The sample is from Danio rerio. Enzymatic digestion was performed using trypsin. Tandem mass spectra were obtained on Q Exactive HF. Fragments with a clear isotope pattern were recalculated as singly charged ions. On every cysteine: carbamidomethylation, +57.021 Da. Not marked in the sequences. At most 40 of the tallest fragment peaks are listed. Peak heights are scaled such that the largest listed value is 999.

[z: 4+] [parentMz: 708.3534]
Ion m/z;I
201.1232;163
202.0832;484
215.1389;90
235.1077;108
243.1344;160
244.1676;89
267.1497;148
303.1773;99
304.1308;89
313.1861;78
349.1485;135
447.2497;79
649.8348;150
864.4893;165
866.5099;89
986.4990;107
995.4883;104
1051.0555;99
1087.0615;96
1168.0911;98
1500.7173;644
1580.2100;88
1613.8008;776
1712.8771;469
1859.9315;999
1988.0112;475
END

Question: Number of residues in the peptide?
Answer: 23 amino acid residues.

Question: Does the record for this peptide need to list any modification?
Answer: No, nothing to report.

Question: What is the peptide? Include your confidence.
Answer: SNFFYAIQFVLSDEFSHLRPEQR
Estimated confidence: 99%
Other possibilities: none close

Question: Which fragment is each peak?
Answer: int. LS = 201.1232 | b2 = 202.0832 | int. YA = 235.1077 | y2 = 303.1773 | int. AIQ = 313.1861 | b3 = 349.1485 | y10++ = 649.8348 | y17++ = 1051.0555 | y19++ = 1168.0911 | y12 = 1500.7173 | y13 = 1613.8008 | y14 = 1712.8771 | y15 = 1859.9315 | y16 = 1988.0112